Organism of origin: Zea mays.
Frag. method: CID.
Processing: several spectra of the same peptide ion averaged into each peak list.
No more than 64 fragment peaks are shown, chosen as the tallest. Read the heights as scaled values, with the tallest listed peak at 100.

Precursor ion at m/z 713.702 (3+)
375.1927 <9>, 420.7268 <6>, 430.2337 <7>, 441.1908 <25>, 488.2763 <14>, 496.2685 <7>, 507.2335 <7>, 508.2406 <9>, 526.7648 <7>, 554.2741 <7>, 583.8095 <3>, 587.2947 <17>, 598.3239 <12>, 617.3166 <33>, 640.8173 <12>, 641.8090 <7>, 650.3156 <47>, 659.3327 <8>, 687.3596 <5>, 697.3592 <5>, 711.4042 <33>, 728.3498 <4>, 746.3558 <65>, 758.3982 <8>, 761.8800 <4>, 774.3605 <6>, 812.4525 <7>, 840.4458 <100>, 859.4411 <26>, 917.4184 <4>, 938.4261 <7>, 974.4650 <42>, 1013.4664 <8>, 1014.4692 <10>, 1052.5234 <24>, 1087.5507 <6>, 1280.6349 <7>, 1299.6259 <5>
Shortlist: {"SSVRPALEPDIDLEELEAR": "secure"}
Calculated monoisotopic mass: 2138.0855 Da
Share of listed intensity explained: 84%
Bond coverage: 11 of 18
Identified fragments:
y3+ 375.1927
y4+ 488.2763
y5+ 617.3166
y6+ 746.3558
y7+ 859.4411
y8+ 974.4650
y9+ 1087.5507
y11+ 1299.6259
y11++ 650.3156
b4+ 430.2337
b6+ 598.3239
b7+ 711.4042
b8+ 840.4458
b8++ 420.7268
b10+ 1052.5234
b10++ 526.7648
b12+ 1280.6349
b12++ 640.8173
b13++ 697.3592
b14++ 761.8800
y6-H2O+ 728.3498
y11-NH3++ 641.8090
a8+ 812.4525
internal PDID 441.1908
internal PDIDL 554.2741